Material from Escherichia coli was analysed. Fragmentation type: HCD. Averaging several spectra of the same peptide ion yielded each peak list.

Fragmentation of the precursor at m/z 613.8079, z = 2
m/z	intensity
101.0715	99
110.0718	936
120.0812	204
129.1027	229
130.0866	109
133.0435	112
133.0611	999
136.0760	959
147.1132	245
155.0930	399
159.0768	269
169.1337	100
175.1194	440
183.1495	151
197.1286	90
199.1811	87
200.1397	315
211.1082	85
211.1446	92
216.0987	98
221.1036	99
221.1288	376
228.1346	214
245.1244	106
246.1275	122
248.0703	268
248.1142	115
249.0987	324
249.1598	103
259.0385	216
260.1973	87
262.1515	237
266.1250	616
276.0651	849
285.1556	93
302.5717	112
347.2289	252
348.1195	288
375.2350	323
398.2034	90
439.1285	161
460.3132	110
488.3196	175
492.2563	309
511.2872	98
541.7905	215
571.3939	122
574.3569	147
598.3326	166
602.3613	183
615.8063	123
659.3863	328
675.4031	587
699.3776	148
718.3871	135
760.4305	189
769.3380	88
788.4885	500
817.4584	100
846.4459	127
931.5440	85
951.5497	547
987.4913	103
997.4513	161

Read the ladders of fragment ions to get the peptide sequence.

For precursor m/z 613.8079 and charge 2+: neutral mass 1225.601 Da.

From the C-terminus, the y series, with water plus one proton (19.018) as its origin:
y1 147.1132: +128.0954 = K
y2 260.1973: +113.0841 = L/I
y3 347.2289: +87.0316 = S
y4 460.3132: +113.0843 = L/I
y5 574.3569: +114.0437 = N
y6 675.4031: +101.0462 = T
y7 788.4885: +113.0854 = L/I
y8 951.5497: +163.0612 = Y
Mass difference, last y ion to MH+: 275.06 = a gap, left open

b-ion series, N-terminus onward, starting at 1.007 (a proton):
b ion 276.0651: +275.0578 = a gap, left open
b ion 439.1285: +163.0634 = Y

Together the steps give [275.0578]YLTNLSLK, with each open stretch written as its mass. Any L could be I.

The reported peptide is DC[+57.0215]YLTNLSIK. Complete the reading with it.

DC[+57.0215] accounts for the 275.0578 gap (calc. 275.058).
Calculated mass 1225.601 Da; observed 1225.601 Da.

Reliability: very high, 99%
Fragment matches: 147.11 (y1), 260.20 (y2), 347.23 (y3), 460.31 (y4), 574.36 (y5), 675.40 (y6), 788.49 (y7), 951.55 (y8), 276.07 (b2), 439.13 (b3), 129.10 (y1-H2O), 130.09 (y1-NH3), 248.07 (a2), 133.04 (imm(C(cam))), 136.08 (imm(Y))